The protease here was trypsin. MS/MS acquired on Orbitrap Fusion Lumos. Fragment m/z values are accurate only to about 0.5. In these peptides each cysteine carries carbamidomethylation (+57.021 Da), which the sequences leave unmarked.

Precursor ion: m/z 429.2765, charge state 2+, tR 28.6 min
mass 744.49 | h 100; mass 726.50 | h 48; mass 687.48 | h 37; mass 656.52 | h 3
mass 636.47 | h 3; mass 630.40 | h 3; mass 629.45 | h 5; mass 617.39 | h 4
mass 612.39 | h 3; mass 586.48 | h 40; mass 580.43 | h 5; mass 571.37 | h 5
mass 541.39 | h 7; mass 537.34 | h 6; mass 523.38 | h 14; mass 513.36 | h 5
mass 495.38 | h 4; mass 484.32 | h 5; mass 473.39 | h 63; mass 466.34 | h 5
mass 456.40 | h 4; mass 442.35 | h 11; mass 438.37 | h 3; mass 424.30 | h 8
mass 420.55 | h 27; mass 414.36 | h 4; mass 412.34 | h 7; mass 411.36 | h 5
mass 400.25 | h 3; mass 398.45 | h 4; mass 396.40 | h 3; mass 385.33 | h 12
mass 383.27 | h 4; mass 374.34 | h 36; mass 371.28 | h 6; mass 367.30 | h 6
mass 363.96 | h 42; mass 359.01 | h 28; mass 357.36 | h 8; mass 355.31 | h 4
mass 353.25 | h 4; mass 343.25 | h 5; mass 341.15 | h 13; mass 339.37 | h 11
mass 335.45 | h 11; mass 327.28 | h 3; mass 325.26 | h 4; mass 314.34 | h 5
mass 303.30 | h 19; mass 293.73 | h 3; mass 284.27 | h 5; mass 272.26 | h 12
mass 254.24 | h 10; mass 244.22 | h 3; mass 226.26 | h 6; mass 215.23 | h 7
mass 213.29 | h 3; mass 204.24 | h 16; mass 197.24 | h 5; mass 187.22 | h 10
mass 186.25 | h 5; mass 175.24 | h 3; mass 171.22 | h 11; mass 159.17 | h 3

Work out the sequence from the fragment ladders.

The precursor ion at m/z 429.2765 carries charge 2+, so its neutral mass is 856.538 Da.

In the y series, reading runs from the C-terminus and begins at water plus a proton (19.018):
y2 204.24: +185.22 = a gap that could be A + N, or G + K/Q
y3 303.30: +99.06 = V
y4 374.34: +71.04 = A
y5 473.39: +99.05 = V
y6 586.48: +113.09 = L/I
y7 687.48: +101.00 = T
y8 744.49: +57.01 = G
From the last y ion to the intact peptide (MH+): 113.06 = L/I

The b series goes from the N-terminus, and its starting value is a proton (1.007):
b2 171.22: +170.21 = a gap that could be A + V, or G + L/I
b3 272.26: +101.04 = T
b4 385.33: +113.07 = L/I
b5 484.32: +98.99 = V

Sequence with mass gaps: LGTLVAV<185.22>. Leu and Ile weigh the same, so both are written L.

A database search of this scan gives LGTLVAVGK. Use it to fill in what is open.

The gap of 185.22 is GK, calculated 185.116.
Total: 856.538 Da calculated, 856.538 Da from the precursor.

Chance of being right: 0.99
Fragment assignments:
- 204.24: y2
- 303.30: y3
- 374.34: y4
- 473.39: y5
- 586.48: y6
- 687.48: y7
- 744.49: y8
- 171.22: b2
- 272.26: b3
- 385.33: b4
- 484.32: b5
- 186.25: y2-18
- 187.22: y2-17
- 335.45: y7-18^2
- 363.96: y8-18^2
- 254.24: b3-18
- 367.30: b4-18
- 466.34: b5-18
- 537.34: b6-18
- 636.47: b7-18
- 244.22: a3
- 420.55: parent-18^2